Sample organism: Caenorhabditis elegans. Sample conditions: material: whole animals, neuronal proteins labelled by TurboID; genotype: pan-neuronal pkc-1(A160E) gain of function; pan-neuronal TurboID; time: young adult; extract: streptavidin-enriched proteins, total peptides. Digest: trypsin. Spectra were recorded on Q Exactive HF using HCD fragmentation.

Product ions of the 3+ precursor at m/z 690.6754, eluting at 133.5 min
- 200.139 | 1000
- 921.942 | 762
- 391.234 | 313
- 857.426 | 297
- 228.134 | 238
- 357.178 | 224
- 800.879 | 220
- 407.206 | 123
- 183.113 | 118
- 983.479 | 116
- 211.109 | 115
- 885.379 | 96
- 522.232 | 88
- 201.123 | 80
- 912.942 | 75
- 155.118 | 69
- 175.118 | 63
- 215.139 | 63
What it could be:
#1 NLEIFRPFPASFEDMTR, 90%
PTMs: none; Molecular formula: C94H140N24O27S; Error: +0.2 ppm; Bonds covered: 7 of 16; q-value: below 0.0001; Source protein: Histone deacetylase 1 (hda-1, O17695); Location: 54-70; Taxon: Caenorhabditis elegans; Order taken from the database: N1-L2, F5-A10, S11-E13, M15-T16
Peak assignments: y1 (175.118), a2 (200.139), b2-17 (211.109), b2 (228.134), b3 (357.178), y3 (407.206), y4 (522.232), y13^2 (800.879), y14^2 (857.426), y7 (885.379), y15-18^2 (912.942), y15^2 (921.942)